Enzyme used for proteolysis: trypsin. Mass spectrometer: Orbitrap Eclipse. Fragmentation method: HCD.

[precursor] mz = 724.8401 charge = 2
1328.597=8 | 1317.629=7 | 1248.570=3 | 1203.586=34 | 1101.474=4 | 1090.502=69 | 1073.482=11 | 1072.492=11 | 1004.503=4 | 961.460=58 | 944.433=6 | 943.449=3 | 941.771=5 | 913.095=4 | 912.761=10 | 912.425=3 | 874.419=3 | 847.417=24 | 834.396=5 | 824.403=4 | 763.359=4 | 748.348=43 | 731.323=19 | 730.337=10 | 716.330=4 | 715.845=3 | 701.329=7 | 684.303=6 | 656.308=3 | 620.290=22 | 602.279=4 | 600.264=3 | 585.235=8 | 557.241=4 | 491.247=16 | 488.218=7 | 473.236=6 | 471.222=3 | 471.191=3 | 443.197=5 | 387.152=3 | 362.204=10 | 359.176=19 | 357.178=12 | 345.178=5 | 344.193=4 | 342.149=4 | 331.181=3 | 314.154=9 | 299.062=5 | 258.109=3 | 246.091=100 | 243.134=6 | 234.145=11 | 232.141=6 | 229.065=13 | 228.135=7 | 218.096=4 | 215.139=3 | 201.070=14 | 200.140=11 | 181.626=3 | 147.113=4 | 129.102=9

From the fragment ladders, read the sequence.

The precursor has m/z 724.8401 and charge 2+, which gives a neutral mass of 1447.666 Da.

Series: y; read from: C-terminus; start: water plus a proton (19.018):
y1 147.113: +128.095 = K
y2 234.145: +87.032 = S
y3 362.204: +128.059 = Q
y4 491.247: +129.043 = E
y5 620.290: +129.043 = E
y6 748.348: +128.058 = Q
y7 847.417: +99.069 = V
y8 961.460: +114.043 = N
y9 1090.502: +129.042 = E
y10 1203.586: +113.084 = L/I
y11 1317.629: +114.043 = N
Spacing between the final y ion and MH+: 131.04 = M

b-ion ladder, read starting at the N-terminus, from a single proton (1.007):
b2 246.091: +245.084 = a gap that fits M + N (order open)
b3 359.176: +113.085 = L/I
b4 488.218: +129.042 = E
b6 701.329: +213.111 = a gap that fits G + R, or N + V (order open)

Record: peptide MNIENVQEEQSK, matched; mass 1447.661 Da, calculated. The mass differences alone cannot distinguish L from I.

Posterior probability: 99%
Identified fragments:
- y1-H2O+, 129.102
- y1+, 147.113
- internal IE-CO, 215.139
- a2+, 218.096
- internal NI, 228.135
- b2-NH3+, 229.065
- y2+, 234.145
- internal IE, 243.134
- b2+, 246.091
- internal QE, 258.109
- a3+, 331.181
- b3-NH3+, 342.149
- y3-H2O+, 344.193
- y3-NH3+, 345.178
- internal NIE, 357.178
- b3+, 359.176
- y3+, 362.204
- internal QEE, 387.152
- b4-NH3+, 471.191
- internal NIEN, 471.222
- y4-H2O+, 473.236
- b4+, 488.218
- y4+, 491.247
- b5-NH3+, 585.235
- y5-H2O+, 602.279
- y5+, 620.290
- b6-NH3+, 684.303
- b6+, 701.329
- prec-NH3++, 716.330
- y6-H2O+, 730.337
- y6-NH3+, 731.323
- y6+, 748.348
- y7+, 847.417
- y8-H2O+, 943.449
- y8-NH3+, 944.433
- y8+, 961.460
- y9-H2O+, 1072.492
- y9-NH3+, 1073.482
- y9+, 1090.502
- y10+, 1203.586
- y11+, 1317.629
Likely co-fragmented peptide: KADEGLASLSEDGR, charge 2, m/z 724.36; its peaks: b2+ 200.140, y2+ 232.141, y7+ 763.359, y8+ 834.396, y10+ 1004.503, y12+ 1248.570